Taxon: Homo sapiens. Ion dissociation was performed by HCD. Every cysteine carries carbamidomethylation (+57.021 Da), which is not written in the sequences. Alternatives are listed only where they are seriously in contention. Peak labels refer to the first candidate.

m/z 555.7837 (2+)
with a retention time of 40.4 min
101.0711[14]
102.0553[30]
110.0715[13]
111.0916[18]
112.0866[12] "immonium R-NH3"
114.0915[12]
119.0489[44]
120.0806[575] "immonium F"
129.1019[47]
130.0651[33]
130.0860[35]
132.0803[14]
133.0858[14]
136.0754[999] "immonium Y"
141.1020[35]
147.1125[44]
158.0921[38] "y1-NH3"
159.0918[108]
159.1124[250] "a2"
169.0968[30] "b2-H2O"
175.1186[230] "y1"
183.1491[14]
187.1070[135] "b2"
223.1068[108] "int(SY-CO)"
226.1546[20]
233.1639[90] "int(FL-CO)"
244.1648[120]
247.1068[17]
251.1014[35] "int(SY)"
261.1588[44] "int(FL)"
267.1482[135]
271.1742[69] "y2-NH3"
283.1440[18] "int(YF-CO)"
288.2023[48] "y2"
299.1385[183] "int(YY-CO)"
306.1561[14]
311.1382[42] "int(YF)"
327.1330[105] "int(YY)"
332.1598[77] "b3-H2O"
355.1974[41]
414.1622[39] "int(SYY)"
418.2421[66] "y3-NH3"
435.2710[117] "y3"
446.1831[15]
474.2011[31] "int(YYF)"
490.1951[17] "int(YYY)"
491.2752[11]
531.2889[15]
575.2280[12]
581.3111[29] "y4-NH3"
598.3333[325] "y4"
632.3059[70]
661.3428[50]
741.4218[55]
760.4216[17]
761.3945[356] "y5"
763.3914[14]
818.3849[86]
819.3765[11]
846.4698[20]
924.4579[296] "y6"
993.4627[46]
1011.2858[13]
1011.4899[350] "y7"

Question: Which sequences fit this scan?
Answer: VSYYYFLR
ID confidence: near certain

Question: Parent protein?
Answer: Heparan sulfate 2-O-sulfotransferase 1 (HS2ST1, Q7LGA3), residues 171 to 178.

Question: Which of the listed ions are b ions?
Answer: b2.